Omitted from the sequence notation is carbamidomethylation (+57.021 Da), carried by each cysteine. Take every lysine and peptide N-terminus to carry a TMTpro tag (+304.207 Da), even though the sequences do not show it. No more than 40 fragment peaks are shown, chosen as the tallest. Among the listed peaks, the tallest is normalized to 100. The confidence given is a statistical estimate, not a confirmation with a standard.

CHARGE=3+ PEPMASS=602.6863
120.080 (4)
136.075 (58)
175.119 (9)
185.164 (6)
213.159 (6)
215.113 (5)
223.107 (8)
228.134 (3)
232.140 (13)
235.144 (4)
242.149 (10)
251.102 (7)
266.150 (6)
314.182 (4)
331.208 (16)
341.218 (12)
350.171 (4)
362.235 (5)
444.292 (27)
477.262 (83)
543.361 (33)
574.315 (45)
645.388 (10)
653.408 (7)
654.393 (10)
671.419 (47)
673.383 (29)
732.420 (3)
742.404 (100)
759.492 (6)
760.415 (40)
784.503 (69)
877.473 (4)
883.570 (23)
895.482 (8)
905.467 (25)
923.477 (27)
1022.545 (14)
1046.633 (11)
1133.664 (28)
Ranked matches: {"GDPVSYVLQVLVGR": "99%"}
Mods: only the fixed ones | Monoisotopic mass: 1805.0372 Da | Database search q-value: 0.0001 | Protein: Fibronectin type III domain-containing protein 3B (Fndc3b, Q6NWW9) | Protein positions: 1085-1098 | Organism: Mus musculus | Neutral mass: 1805.037 Da | Order not shown by the fragments: none
Peaks accounted for: 136.075 = imm Y, 175.119 = y1, 185.164 = int(VL-28), 213.159 = int(VL), 215.113 = y2-17, 223.107 = int(SY-28), 228.134 = int(QV), 232.140 = y2, 242.149 = int(LQ), 251.102 = int(SY), 314.182 = y3-17, 331.208 = y3, 341.218 = int(VLQ), 350.171 = int(VSY), 362.235 = b1, 444.292 = y4, 477.262 = b2, 543.361 = y5, 574.315 = b3, 645.388 = a4, 654.393 = y6-17, 671.419 = y6, 673.383 = b4, 732.420 = a5, 742.404 = b5-18, 760.415 = b5, 784.503 = y7, 883.570 = y8, 895.482 = a6, 905.467 = b6-18, 923.477 = b6, 1022.545 = b7, 1046.633 = y9, 1133.664 = y10

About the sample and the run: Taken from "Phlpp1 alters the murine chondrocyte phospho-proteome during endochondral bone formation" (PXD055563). Source species: Mus musculus. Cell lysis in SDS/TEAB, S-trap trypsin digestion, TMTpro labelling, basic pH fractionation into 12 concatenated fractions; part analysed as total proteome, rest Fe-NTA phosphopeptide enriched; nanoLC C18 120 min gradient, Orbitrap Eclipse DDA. Sample details: material: chondrocytes; extract: total protein (unenriched); fraction: 12. Enzymatic digestion was performed using trypsin.